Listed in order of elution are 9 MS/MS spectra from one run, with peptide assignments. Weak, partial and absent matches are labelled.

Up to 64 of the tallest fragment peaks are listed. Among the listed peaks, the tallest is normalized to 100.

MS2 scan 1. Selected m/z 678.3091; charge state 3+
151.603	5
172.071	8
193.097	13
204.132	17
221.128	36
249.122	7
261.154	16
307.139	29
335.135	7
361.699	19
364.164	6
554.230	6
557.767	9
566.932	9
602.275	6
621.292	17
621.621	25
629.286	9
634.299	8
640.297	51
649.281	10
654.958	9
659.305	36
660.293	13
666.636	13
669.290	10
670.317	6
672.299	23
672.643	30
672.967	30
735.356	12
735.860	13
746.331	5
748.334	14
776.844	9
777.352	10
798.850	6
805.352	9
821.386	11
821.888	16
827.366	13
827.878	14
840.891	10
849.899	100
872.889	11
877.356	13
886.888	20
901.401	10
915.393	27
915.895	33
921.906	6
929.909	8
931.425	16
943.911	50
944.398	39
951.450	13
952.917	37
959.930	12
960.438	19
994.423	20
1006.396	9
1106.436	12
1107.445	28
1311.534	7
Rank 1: none found

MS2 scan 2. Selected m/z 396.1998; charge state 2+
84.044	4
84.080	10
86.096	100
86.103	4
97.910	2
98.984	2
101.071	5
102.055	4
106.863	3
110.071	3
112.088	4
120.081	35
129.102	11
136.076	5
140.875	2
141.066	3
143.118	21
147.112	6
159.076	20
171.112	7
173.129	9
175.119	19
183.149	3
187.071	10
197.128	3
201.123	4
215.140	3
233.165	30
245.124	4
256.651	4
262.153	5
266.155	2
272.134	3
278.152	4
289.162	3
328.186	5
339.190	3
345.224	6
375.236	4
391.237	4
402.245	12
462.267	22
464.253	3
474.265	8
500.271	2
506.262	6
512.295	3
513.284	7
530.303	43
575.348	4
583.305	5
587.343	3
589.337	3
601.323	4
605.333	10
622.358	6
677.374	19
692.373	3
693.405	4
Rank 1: DAVDLMK
Confidence: favoured, 80%
Fragment assignments: 86.10 Imm-L/I | 159.08 a2 | 129.10 y1-H2O | 84.08 Imm-K-NH3 | 605.33 y5 | 187.07 b2 | 147.11 y1 | 506.26 y4 | 328.19 internal VDL | 391.24 y3 | 278.15 y2 | 245.12 y4-NH3++

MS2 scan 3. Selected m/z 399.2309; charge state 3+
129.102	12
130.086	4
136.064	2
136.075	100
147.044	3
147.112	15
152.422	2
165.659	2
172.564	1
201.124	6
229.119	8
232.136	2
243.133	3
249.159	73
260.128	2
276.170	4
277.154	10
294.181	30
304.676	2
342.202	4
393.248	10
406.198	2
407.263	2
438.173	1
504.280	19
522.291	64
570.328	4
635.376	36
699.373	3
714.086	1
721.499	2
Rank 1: unidentified

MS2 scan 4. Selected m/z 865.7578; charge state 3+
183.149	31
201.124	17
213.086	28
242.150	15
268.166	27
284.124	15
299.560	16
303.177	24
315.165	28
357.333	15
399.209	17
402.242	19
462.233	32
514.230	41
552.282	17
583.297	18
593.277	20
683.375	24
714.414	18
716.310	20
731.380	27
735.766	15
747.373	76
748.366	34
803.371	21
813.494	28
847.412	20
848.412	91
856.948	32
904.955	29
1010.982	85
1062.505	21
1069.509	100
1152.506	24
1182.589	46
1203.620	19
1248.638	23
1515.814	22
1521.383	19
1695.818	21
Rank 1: LSNFLPDLPGMIDLPGSHDNSSLR
Confidence: probable, 90%
Modified residues: none
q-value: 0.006
Fragment assignments: 1069.51 y10 | 848.41 y16++ | 1182.59 y11 | 514.23 internal PGMID | 462.23 b4 | 904.96 y17++ | 315.17 b3 | 268.17 internal LPG | 1695.82 y16 | 201.12 b2 | 399.21 internal LPGM

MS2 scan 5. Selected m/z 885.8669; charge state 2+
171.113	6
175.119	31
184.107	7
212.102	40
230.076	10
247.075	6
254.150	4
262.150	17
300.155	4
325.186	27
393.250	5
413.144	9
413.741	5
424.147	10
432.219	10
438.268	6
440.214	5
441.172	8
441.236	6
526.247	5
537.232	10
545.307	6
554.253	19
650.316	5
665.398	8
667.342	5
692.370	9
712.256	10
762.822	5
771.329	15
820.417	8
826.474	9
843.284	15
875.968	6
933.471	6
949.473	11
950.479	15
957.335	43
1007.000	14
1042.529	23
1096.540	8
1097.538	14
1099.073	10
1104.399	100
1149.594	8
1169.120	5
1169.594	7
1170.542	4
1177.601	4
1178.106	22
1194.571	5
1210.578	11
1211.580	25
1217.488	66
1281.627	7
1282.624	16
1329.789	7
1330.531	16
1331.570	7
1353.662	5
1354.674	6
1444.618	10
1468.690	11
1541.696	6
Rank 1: not identified

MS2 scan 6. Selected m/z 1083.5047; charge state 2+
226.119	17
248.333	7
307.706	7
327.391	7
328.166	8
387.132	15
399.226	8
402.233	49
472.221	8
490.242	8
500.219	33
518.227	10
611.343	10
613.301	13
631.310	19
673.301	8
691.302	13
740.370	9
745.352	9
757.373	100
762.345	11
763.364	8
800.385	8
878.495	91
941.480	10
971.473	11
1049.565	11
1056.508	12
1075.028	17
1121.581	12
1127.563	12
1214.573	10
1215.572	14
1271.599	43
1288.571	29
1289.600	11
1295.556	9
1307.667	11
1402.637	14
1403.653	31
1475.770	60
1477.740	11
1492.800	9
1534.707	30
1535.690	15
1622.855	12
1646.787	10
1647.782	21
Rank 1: unidentified

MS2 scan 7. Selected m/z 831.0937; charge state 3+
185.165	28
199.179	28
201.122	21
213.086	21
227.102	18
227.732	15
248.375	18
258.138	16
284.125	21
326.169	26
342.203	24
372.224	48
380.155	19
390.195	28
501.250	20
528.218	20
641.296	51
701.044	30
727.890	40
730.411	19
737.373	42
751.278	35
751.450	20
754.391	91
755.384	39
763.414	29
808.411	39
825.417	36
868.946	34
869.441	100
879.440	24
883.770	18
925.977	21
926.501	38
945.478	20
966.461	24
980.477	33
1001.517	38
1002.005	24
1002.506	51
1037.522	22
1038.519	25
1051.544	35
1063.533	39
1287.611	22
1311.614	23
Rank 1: no confident match

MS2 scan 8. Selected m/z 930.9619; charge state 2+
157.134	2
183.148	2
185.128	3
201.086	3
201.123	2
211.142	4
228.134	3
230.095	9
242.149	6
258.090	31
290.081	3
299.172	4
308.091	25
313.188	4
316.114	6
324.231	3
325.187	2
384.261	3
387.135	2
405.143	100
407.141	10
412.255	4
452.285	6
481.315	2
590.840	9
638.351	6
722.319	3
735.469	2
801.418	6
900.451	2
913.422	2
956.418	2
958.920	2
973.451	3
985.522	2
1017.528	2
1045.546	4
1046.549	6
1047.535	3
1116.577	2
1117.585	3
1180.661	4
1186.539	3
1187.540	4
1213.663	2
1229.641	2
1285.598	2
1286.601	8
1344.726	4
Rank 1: unassigned

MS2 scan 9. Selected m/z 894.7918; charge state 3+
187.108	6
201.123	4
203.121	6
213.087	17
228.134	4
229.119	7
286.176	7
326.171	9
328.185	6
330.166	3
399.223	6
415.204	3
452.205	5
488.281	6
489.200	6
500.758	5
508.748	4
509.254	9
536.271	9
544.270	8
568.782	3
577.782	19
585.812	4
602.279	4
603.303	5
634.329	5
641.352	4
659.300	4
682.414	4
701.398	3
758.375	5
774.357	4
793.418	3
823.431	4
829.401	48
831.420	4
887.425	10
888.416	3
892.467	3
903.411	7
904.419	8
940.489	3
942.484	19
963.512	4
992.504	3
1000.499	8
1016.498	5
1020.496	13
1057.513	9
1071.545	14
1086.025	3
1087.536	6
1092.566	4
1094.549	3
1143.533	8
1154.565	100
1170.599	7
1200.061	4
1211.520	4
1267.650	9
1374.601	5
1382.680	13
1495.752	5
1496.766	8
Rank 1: unassigned
A peptide near this m/z would explain some peaks: M(+15.99)VEEIGVELAVLDLPDLPEDELAR [z=3] - 488.28 y4 | 829.40 y7 | 903.41 b8 | 942.48 y8 | 1016.50 b9 | 1057.51 y9 | 1087.54 b10 | 1154.57 y10 | 1267.65 y11 | 1382.68 y12

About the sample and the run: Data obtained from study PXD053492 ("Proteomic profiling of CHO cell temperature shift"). The sample is from Cricetulus griseus. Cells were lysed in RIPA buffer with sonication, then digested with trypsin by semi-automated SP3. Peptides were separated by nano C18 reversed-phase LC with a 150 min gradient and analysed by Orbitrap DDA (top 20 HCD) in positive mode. Digestion protease: trypsin. Peptides were fragmented with HCD and the spectra were recorded on Orbitrap Eclipse.